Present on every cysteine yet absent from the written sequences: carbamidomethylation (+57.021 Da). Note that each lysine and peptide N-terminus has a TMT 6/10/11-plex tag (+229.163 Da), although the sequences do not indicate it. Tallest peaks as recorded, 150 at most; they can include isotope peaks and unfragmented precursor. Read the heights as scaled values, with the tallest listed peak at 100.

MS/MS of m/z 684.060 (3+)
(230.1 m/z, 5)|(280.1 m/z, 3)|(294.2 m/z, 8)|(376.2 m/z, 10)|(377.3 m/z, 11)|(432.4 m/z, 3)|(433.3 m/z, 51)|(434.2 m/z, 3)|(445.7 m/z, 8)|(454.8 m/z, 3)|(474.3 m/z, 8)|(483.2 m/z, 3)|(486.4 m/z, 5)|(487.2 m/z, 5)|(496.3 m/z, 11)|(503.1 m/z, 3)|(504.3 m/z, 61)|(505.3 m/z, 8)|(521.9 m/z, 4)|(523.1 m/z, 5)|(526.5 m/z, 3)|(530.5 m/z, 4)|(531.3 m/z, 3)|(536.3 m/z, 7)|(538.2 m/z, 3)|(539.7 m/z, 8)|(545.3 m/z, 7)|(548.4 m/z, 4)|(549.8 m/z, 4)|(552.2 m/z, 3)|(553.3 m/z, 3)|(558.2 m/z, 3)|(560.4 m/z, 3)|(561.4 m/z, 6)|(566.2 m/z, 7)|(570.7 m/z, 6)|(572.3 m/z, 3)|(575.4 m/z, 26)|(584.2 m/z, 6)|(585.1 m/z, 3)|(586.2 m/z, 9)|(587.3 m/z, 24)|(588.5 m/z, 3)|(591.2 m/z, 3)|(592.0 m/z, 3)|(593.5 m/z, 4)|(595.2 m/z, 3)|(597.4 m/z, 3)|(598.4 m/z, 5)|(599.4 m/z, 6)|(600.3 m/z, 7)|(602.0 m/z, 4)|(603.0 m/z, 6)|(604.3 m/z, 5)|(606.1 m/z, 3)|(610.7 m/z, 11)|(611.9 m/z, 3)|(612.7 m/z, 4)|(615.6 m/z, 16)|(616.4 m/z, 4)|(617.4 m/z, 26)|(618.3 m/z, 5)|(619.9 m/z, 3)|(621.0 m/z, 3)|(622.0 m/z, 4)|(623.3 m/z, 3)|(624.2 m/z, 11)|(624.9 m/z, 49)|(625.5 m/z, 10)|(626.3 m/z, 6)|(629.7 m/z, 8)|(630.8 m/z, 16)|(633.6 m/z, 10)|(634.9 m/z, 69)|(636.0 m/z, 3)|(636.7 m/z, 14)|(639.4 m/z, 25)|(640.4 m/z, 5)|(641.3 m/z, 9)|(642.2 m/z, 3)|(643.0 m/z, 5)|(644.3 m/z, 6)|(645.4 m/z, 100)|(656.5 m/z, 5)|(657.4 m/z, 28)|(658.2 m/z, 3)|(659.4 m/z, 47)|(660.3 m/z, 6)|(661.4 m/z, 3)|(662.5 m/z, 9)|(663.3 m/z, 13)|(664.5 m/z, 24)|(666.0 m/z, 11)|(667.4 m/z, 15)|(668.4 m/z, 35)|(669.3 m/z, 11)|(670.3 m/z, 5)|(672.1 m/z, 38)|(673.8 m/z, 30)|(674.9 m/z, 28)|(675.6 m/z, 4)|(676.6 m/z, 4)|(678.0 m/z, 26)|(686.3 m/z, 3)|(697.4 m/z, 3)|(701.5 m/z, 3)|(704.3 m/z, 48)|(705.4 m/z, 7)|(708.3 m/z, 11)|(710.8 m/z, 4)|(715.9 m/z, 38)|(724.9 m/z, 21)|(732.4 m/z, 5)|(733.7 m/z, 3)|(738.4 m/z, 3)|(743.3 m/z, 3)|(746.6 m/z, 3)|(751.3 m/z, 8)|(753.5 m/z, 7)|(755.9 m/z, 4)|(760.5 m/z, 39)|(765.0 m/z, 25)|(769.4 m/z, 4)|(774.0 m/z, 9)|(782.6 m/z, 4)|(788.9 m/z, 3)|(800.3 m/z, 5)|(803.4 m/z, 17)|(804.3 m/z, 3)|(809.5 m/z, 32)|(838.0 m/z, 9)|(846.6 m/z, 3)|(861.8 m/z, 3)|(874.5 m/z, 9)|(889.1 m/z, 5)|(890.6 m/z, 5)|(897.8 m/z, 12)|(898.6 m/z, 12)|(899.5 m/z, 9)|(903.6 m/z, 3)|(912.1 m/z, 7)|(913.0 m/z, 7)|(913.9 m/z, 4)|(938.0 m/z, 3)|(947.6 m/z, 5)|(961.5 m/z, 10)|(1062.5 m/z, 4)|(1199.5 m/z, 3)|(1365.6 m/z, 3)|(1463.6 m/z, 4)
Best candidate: KPS(ph)HTSAVSIAGK
Certainty: almost certain
PTMs: phosphorylation on S3; Molecular formula: C79[13C]12H156N20[15N]3O27P; Theoretical neutral mass: 2049.1592 Da; Bond coverage: 11 of 12; Species: Homo sapiens
Peak assignments:
m/z 376.2: y1
m/z 377.3: b3-H3PO4++
m/z 433.3: y2
m/z 434.2: y2 isotope
m/z 445.7: b4-H3PO4++
m/z 496.3: b5-H3PO4++
m/z 504.3: y3
m/z 505.3: y3 isotope
m/z 539.7: b6-H3PO4++
m/z 575.4: b7-H3PO4++
m/z 587.3: b1
m/z 588.5: b1 isotope
m/z 617.4: y4
m/z 618.3: y4 isotope
m/z 624.2: b7++
m/z 634.9: y11-H3PO4++
m/z 667.4: b2-NH3
m/z 668.4: b9-H3PO4++
m/z 673.8: b8++
m/z 678.0: precursor-H2O+++
m/z 704.3: y5
m/z 705.4: y5 isotope
m/z 708.3: b9-H2O++
m/z 724.9: b10-H3PO4++
m/z 732.4: y12++
m/z 753.5: b3-H3PO4
m/z 760.5: b11-H3PO4++
m/z 765.0: b10-H2O++
m/z 774.0: b10++
m/z 788.9: b12-H3PO4++
m/z 803.4: y6
m/z 804.3: y6 isotope
m/z 809.5: b11++
m/z 838.0: b12++
m/z 874.5: y7
m/z 890.6: b4-H3PO4
m/z 961.5: y8
m/z 1062.5: y9
m/z 1199.5: y10
m/z 1463.6: y12

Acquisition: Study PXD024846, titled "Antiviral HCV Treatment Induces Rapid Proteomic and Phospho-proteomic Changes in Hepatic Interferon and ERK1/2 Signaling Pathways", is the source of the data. The sample comes from Homo sapiens. Recorded for this sample: material: liver biopsy; clinical group: chronic hepatitis C virus infection; treatment: before and after direct-acting antiviral therapy mixed in TMT plex. For these measurements the instrument was Orbitrap Fusion. Fragment tolerance: 0.5 m/z.